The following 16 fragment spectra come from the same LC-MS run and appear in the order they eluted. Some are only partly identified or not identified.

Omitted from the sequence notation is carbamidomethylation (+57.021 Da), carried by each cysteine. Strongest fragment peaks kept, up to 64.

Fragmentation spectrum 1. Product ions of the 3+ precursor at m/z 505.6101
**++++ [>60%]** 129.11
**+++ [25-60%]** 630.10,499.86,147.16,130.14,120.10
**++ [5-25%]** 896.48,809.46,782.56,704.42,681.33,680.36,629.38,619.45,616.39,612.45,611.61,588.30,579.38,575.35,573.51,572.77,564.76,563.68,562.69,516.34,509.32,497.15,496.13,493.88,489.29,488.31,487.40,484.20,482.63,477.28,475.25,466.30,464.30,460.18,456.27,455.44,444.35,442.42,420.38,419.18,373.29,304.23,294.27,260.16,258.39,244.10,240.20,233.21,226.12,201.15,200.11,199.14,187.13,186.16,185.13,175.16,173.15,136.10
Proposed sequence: EKLQEENRDLLK (0.65)
Ion assignments: 147.16 [y(1)+ +K]; 260.16 [y(2)+ +L]; 373.29 [y(3)+ +L]; 488.31 [y(4)+ +D]; 444.35 [y(7)++ +ENR]; 572.77 [y(9)++ +QE]; 629.38 [y(10)++ +L]; 129.11 [y(1)-H2O+]; 240.20 [b(2)-H2O+]; 499.86 [precursor-H2O+++]

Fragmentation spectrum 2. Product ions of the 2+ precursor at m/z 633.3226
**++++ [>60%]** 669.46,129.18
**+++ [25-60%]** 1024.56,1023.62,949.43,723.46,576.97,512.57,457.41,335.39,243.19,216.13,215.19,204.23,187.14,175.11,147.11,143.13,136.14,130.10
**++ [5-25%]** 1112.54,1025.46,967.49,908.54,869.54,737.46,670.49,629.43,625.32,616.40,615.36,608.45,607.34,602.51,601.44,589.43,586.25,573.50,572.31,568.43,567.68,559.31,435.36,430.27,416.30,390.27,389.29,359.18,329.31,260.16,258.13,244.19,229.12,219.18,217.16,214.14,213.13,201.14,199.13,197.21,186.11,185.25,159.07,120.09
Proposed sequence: IEDGKDGFSLGK (0.95)
Bond coverage: 8 of 11
Ion assignments: 147.11 [y(1)+ +K]; 204.23 [y(2)+ +G]; 608.45 [y(6)+]; 723.46 [y(7)+ +D]; 908.54 [y(9)+ +GK]; 1023.62 [y(10)+ +D]; 512.57 [y(10)++]; 576.97 [y(11)++ +E]; 243.19 [b(2)+ +IE]; 949.43 [b(9)+]; 129.18 [y(1)-H2O+]; 186.11 [y(2)-H2O+]; 187.14 [y(2)-NH3+]; 215.19 [a(2)+]; 120.09 [immonium F]; 1024.56 [y(10)+ isotope]

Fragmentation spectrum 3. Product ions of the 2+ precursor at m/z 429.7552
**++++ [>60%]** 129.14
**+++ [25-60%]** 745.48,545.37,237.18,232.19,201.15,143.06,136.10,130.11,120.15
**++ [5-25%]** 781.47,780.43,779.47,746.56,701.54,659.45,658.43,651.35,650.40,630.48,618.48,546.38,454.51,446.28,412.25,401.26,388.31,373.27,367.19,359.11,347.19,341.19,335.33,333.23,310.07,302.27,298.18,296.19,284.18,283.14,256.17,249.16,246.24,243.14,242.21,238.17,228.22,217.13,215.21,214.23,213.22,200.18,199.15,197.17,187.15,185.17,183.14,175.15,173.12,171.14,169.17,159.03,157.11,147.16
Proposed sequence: LSIVVDGR (0.99)
Bond coverage: 7 of 7
From protein: Rho GDP-dissociation inhibitor 3 (A0A913X887)
Ion assignments: 175.15 [y(1)+ +R]; 232.19 [y(2)+ +G]; 347.19 [y(3)+ +D]; 446.28 [y(4)+ +V]; 545.37 [y(5)+ +V]; 658.43 [y(6)+ +I]; 745.48 [y(7)+ +S]; 373.27 [y(7)++]; 201.15 [b(2)+ +LS]; 157.11 [y(1)-H2O+]; 183.14 [b(2)-H2O+]; 296.19 [b(3)-H2O+]; 173.12 [a(2)+]; 546.38 [y(5)+ isotope]; 659.45 [y(6)+ isotope]; 746.56 [y(7)+ isotope]

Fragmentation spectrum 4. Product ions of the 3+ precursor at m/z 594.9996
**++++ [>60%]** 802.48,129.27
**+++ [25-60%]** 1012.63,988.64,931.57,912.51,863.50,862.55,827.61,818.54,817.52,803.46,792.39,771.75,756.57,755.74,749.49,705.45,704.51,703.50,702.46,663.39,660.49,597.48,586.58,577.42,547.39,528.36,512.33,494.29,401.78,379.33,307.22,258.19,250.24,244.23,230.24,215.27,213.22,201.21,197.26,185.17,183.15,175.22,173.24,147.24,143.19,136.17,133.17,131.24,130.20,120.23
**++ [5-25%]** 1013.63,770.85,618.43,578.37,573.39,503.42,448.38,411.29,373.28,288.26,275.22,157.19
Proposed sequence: ELGTEIKPIPSDIDKK (0.98)
Bond coverage: 9 of 15
From protein: RNA helicase (A0A913X5H2)
Ion assignments: 147.24 [y(1)+ +K]; 275.22 [y(2)+ +K]; 503.42 [y(4)+ +ID]; 618.43 [y(5)+ +D]; 705.45 [y(6)+ +S]; 802.48 [y(7)+ +P]; 401.78 [y(7)++]; 1012.63 [y(9)+ +PI]; 770.85 [y(14)++]; 827.61 [y(15)++ +L]; 129.27 [y(1)-H2O+]; 512.33 [b(5)-H2O+]; 215.27 [a(2)+]; 373.28 [y(3)-NH3+ or a(4)+]; 803.46 [y(7)+ isotope]; 1013.63 [y(9)+ isotope]

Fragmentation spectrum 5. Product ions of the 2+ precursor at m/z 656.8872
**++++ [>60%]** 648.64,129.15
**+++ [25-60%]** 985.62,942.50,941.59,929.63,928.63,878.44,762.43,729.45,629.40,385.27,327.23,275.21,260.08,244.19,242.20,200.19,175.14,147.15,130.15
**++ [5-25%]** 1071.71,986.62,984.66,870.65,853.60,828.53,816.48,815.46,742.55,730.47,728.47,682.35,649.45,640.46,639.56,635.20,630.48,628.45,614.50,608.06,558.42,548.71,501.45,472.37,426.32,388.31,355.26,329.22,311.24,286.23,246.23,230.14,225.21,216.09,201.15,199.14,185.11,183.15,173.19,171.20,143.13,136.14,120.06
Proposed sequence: RIDLALQTVQR (0.40); DRLVTAREKPK (0.30)
More than one peptide fits the precursor and some of the fragments.
Ion assignments for the leading candidate: 175.14 [y(1)+ +R]; 815.46 [y(7)+]; 928.63 [y(8)+ +L]; 385.27 [b(3)+ +RID]; 682.35 [b(6)+ +LAL]; 286.23 [y(2)-NH3+]; 129.15 [a(1)+]; 242.20 [a(2)+]; 929.63 [y(8)+ isotope]

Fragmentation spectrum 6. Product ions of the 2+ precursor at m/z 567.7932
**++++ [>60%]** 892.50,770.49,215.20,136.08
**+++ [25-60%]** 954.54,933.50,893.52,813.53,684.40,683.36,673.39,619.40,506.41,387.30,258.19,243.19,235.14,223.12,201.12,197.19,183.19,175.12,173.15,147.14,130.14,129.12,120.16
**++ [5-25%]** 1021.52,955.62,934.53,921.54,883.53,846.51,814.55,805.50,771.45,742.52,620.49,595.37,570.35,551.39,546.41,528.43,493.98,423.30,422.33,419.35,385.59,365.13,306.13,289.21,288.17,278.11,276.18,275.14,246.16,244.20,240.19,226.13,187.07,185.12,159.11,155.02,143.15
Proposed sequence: LESWLETTR (0.98)
Bond coverage: 6 of 8
From protein: Dystrophin (A0A913YBN7)
Ion assignments: 175.12 [y(1)+ +R]; 506.41 [y(4)+ +ETT]; 619.40 [y(5)+ +L]; 805.50 [y(6)+ +W]; 892.50 [y(7)+ +S]; 1021.52 [y(8)+ +E]; 243.19 [b(2)+ +LE]; 258.19 [y(2)-H2O+]; 215.20 [a(2)+]; 159.11 [immonium W]; 620.49 [y(5)+ isotope]; 893.52 [y(7)+ isotope]

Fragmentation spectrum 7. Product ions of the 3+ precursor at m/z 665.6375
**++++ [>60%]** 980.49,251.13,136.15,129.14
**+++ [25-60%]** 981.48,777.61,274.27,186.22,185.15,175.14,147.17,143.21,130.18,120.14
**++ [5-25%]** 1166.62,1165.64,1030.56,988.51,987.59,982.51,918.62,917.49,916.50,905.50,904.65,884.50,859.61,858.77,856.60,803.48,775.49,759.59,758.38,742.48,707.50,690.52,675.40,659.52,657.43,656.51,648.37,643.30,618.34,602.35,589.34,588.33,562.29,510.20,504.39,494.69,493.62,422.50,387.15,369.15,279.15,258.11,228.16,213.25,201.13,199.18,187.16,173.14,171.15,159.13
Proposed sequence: DYYSSTLGKPTYDDDVR (0.85)
Bond coverage: 8 of 16
From protein: DOMON domain-containing protein (A0A913XCP0)
Ion assignments: 175.14 [y(1)+ +R]; 274.27 [y(2)+ +V]; 504.39 [y(4)+ +DD]; 980.49 [y(8)+]; 1165.64 [y(10)+ +GK]; 690.52 [y(12)++ +TL]; 777.61 [y(14)++ +SS]; 279.15 [b(2)+ +DY]; 251.13 [a(2)+]; 136.15 [immonium Y]; 981.48 [y(8)+ isotope]; 1166.62 [y(10)+ isotope]

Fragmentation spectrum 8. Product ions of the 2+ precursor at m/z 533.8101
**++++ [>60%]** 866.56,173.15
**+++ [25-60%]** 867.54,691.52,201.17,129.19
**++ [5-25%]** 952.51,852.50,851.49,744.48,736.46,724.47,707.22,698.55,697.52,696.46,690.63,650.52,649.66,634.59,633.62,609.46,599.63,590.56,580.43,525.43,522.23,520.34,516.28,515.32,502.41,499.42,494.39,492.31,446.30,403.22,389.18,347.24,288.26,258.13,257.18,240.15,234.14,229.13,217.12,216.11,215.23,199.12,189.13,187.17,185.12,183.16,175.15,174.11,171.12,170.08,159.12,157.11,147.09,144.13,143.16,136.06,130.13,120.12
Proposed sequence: TVGLSYVISK (0.99)
Bond coverage: 8 of 9
Ion assignments: 147.09 [y(1)+ +K]; 234.14 [y(2)+ +S]; 347.24 [y(3)+ +I]; 446.30 [y(4)+ +V]; 609.46 [y(5)+ +Y]; 696.46 [y(6)+ +S]; 866.56 [y(8)+ +GL]; 201.17 [b(2)+ +TV]; 258.13 [b(3)+ +G]; 129.19 [y(1)-H2O+]; 216.11 [y(2)-H2O+]; 183.16 [b(2)-H2O+]; 240.15 [b(3)-H2O+]; 173.15 [a(2)+]; 136.06 [immonium Y]; 867.54 [y(8)+ isotope]

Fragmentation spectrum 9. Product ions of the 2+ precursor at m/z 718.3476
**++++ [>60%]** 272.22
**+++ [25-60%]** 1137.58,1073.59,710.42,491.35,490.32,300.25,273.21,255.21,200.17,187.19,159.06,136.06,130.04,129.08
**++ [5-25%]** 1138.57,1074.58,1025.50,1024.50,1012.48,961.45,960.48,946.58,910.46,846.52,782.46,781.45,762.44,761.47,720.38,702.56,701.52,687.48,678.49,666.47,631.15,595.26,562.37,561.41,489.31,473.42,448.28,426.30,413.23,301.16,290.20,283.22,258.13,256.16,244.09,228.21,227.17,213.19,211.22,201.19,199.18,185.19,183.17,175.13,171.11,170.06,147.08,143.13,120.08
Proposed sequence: SADTNWSIAPM(+15.99)VK (0.85)
Bond coverage: 5 of 12
From protein: Proteasome subunit beta (A0A913Y8E6)
Ion assignments: 147.08 [y(1)+ +K]; 490.32 [y(4)+ +PM(+15.99)V]; 561.41 [y(5)+ +A]; 761.47 [y(7)+ +SI]; 489.31 [b(5)+]; 946.58 [b(9)+]; 129.08 [y(1)-H2O+]

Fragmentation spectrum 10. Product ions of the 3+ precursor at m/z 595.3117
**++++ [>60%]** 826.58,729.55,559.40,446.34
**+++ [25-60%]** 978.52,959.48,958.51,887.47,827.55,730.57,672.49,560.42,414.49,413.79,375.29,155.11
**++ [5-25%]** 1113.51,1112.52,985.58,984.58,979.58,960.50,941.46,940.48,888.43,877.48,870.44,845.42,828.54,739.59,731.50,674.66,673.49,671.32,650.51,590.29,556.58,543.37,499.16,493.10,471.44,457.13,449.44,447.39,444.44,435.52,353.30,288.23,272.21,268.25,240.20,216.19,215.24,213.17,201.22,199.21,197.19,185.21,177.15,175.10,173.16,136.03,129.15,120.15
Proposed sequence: KSLDVEGETEHLTLGR (0.95)
Bond coverage: 8 of 15
From protein: Ficolin (A0A913YKB7)
Ion assignments: 175.10 [y(1)+ +R]; 173.16 [y(3)++ +LG]; 446.34 [y(4)+ +T]; 559.40 [y(5)+ +L]; 1112.52 [y(10)+]; 444.44 [b(4)+]; 543.37 [b(5)+ +V]; 272.21 [b(5)++]; 672.49 [b(6)+ +E]; 729.55 [b(7)+ +G]; 199.21 [b(2)-NH3+]; 471.44 [b(9)-H2O++]; 447.39 [y(4)+ isotope]; 560.42 [y(5)+ isotope]; 673.49 [b(6)+ isotope]; 730.57 [b(7)+ isotope]; 1113.51 [y(10)+ isotope]

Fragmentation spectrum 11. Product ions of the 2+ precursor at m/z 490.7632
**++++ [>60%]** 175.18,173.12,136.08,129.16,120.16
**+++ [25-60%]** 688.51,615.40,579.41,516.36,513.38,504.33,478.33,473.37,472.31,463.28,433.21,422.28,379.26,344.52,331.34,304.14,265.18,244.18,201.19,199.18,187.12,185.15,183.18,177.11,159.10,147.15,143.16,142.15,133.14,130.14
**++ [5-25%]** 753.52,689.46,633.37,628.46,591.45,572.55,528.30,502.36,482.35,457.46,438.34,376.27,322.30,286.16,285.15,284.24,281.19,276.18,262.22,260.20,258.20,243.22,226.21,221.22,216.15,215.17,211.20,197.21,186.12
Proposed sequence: EYPIVGFR (0.90)
Bond coverage: 6 of 7
From protein: Dystrophin (A0A913YBN7)
Ion assignments: 175.18 [y(1)+ +R]; 322.30 [y(2)+ +F]; 379.26 [y(3)+ +G]; 478.33 [y(4)+ +V]; 591.45 [y(5)+ +I]; 688.51 [y(6)+ +P]; 304.14 [y(2)-H2O+]; 265.18 [a(2)+]; 120.16 [immonium F]; 136.08 [immonium Y]

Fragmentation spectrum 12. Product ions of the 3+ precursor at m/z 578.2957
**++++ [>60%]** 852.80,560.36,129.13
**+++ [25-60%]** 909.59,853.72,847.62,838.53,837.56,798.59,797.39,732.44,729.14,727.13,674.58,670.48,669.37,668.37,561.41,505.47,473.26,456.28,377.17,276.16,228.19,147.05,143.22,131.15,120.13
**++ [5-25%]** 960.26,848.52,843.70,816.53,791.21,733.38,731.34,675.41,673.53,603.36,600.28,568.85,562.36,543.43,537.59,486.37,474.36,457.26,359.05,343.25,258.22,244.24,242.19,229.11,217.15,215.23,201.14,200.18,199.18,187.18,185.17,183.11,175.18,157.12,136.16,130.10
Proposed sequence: RGEIPDEVSFEVVEK (0.99)
Bond coverage: 9 of 14
From protein: Uncharacterized protein (A0A913XUQ6)
Ion assignments: 147.05 [y(1)+ +K]; 276.16 [y(2)+ +E]; 474.36 [y(4)+ +VV]; 603.36 [y(5)+ +E]; 837.56 [y(7)+ +SF]; 343.25 [b(3)+ +RGE]; 456.28 [b(4)+ +I]; 668.37 [b(6)+ +PD]; 797.39 [b(7)+ +E]; 258.22 [y(2)-H2O+]; 129.13 [a(1)+ or y(1)-H2O+]; 120.13 [immonium F]; 838.53 [y(7)+ isotope]

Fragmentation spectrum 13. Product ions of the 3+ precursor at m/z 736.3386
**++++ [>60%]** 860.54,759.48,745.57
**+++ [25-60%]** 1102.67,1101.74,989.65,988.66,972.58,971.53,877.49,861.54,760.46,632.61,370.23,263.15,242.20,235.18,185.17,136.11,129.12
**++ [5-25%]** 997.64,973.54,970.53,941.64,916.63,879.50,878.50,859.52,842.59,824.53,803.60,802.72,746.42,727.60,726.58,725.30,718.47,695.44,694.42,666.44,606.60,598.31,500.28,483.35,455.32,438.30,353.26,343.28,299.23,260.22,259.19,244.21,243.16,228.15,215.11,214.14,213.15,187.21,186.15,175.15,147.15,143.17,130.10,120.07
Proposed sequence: VYINLDPEGPHSCGYCGLR (0.90)
Bond coverage: 9 of 18
From protein: NADH dehydrogenase [ubiquinone] iron-sulfur protein 6, mitochondrial (A0A913WUN0)
Ion assignments: 175.15 [y(1)+ +R]; 725.30 [y(6)+]; 972.58 [y(8)+ +SC]; 632.61 [y(11)++ +GPH]; 745.57 [y(13)++ +PE]; 802.72 [y(14)++ +D]; 859.52 [y(15)++ +L]; 916.63 [y(16)++ +N]; 263.15 [b(2)+ +VY]; 718.47 [b(6)+]; 235.18 [a(2)+]; 136.11 [immonium Y]; 973.54 [y(8)+ isotope]

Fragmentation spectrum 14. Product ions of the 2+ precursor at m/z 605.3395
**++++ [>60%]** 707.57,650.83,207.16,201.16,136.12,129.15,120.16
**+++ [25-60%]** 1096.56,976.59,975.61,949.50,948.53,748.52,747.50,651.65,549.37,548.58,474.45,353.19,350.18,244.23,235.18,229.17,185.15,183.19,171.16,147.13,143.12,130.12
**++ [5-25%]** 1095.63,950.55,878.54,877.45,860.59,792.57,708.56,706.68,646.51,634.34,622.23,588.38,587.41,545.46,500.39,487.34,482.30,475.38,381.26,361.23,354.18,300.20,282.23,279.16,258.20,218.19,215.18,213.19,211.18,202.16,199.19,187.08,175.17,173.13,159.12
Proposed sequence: AYDITTALLTK (0.99)
Bond coverage: 8 of 10
From protein: AAA+ ATPase domain-containing protein (A0A913XW72)
Ion assignments: 147.13 [y(1)+ +K]; 361.23 [y(3)+ +LT]; 474.45 [y(4)+ +L]; 545.46 [y(5)+ +A]; 646.51 [y(6)+ +T]; 747.50 [y(7)+ +T]; 860.59 [y(8)+ +I]; 975.61 [y(9)+ +D]; 235.18 [b(2)+ +AY]; 350.18 [b(3)+ +D]; 129.15 [y(1)-H2O+]; 207.16 [a(2)+]; 136.12 [immonium Y]; 748.52 [y(7)+ isotope]; 976.59 [y(9)+ isotope]

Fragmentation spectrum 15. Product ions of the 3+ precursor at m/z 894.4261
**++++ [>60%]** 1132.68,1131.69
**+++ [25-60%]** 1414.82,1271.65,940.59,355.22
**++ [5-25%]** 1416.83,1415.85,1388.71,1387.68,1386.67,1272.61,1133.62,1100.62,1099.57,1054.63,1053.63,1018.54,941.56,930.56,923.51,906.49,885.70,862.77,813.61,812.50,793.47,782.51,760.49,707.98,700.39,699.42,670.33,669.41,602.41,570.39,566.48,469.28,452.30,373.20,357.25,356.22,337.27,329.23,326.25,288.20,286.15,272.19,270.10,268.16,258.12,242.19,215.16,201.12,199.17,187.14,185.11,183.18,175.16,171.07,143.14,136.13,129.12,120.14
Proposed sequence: GYFENDEYVGEDPIIQLEQIGPR (0.90)
Bond coverage: 9 of 22
From protein: Uncharacterized protein (A0A913YK66)
Ion assignments: 175.16 [y(1)+ +R]; 272.19 [y(2)+ +P]; 329.23 [y(3)+ +G]; 570.39 [y(5)+ +QI]; 699.42 [y(6)+ +E]; 812.50 [y(7)+ +L]; 940.59 [y(8)+ +Q]; 1053.63 [y(9)+ +I]; 1018.54 [b(8)+]; 923.51 [y(8)-NH3+]; 1099.57 [b(9)-H2O+]; 469.28 [a(4)+]; 120.14 [immonium F]; 136.13 [immonium Y]; 813.61 [y(7)+ isotope]; 941.56 [y(8)+ isotope]; 1054.63 [y(9)+ isotope]

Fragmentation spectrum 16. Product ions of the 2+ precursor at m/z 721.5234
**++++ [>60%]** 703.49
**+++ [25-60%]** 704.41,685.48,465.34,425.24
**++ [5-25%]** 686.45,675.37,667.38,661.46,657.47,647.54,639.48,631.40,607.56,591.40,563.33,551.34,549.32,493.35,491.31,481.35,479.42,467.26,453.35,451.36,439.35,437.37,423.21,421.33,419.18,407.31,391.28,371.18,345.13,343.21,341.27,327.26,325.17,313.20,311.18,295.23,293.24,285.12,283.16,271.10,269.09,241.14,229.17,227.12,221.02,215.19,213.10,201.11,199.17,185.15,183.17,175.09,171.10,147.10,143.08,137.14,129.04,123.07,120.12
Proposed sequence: unidentified

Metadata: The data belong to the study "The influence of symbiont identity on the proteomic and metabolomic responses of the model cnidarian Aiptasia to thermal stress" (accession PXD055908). The material is from Exaiptasia diaphana. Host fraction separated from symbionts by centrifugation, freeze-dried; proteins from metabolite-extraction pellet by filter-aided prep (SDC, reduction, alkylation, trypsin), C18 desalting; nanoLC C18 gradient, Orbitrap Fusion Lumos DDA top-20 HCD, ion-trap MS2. Conditions of this sample: material: host tissue fraction (symbionts removed). Digestion: trypsin. How were the spectra acquired? On Orbitrap Fusion Lumos, using HCD. The fragment scans are low resolution (about ±0.5 m/z).